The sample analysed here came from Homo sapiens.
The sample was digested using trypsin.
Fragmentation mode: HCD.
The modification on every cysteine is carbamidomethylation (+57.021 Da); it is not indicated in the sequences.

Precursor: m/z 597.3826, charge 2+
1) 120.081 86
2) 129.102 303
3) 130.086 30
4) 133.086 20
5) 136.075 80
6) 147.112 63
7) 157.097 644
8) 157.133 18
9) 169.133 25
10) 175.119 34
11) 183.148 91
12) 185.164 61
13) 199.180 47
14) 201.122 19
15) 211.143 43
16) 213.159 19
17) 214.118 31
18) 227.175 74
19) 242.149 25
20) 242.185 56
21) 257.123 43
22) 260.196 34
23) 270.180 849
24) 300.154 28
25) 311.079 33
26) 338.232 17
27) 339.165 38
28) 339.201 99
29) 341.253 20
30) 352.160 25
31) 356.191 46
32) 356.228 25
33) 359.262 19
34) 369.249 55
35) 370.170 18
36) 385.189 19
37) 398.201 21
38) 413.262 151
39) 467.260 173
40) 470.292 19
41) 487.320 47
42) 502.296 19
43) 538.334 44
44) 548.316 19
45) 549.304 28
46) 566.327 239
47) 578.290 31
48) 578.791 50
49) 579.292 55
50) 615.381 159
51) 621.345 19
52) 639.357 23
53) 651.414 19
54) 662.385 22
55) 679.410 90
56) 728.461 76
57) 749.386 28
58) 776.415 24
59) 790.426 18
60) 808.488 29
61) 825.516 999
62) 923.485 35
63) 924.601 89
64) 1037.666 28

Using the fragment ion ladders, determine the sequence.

Precursor m/z 597.3826 at 2+ works out to 1192.751 Da neutral mass.

Starting from water plus a proton (19.018), the y series reads from the C-terminus:
y1 147.112: +128.094 = K
y2 260.196: +113.084 = L/I
y3 359.262: +99.066 = V
y4 487.320: +128.058 = Q
y5 615.381: +128.061 = Q
y6 728.461: +113.080 = L/I
y7 825.516: +97.055 = P
y9 1037.666: +212.150 = a mass that would fit L/I + V
MH+ minus the last y ion: 156.09 = a mass that would fit R, or G + V

b series, read from the N-terminus, starting from a proton (1.007):
b? 157.097: +156.090 = a mass that would fit R, or G + V
b? 270.180: +113.083 = L/I
b? 369.249: +99.069 = V

The steps fix (156.090 Da)LVPLQQVLK, where a mass stands for residues that they leave open. Read L as L or I.

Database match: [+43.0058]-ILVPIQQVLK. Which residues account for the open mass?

[+43.0058]-I accounts for the 156.090 gap (calc. 156.090).
Peptide mass: 1192.754 Da (calculated).

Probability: 99%
Ions assigned: 129.102 a1+ | 130.086 y1-NH3+ | 147.112 y1+ | 157.097 b1+ | 183.148 internal-PI-CO | 185.164 internal-LV-CO | 211.143 internal-PI | 213.159 internal-LV | 242.149 internal-IQ | 242.185 a2+ | 257.123 internal-QQ | 260.196 y2+ | 270.180 b2+ | 339.201 internal-PIQ | 341.253 a3+ | 356.191 internal-QQV | 359.262 y3+ | 369.249 b3+ | 413.262 y7++ | 467.260 internal-PIQQ | 470.292 y4-NH3+ | 487.320 y4+ | 566.327 internal-PIQQV | 615.381 y5+ | 679.410 internal-PIQQVL | 728.461 y6+ | 808.488 y7-NH3+ | 825.516 y7+ | 1037.666 y9+